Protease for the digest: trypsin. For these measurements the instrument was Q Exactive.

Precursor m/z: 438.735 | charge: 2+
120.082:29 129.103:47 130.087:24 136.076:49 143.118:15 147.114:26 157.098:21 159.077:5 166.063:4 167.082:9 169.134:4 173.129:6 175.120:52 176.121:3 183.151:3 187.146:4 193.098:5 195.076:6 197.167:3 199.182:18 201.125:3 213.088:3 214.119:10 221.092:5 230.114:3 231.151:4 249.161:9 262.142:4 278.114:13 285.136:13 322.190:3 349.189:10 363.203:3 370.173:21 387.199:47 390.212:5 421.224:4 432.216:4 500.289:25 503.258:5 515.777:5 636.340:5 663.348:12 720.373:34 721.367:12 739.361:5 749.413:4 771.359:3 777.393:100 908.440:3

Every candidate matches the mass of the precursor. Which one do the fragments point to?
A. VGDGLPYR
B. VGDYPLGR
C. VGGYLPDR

C, VGGYLPDR.

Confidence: 0.99
What each peak is: 777.39 (y_7), 175.12 (y_1), 136.08 (Imm-Y), 129.10 (a_2), 387.20 (y_3), 720.37 (y_6), 500.29 (y_4), 157.10 (b_2), 370.17 (y_3-NH3), 278.11 (internal GGY), 663.35 (y_5), 214.12 (b_3), 193.10 (internal GY-CO), 221.09 (internal GY), 213.09 (internal PD), 176.12 (y_1 isotope)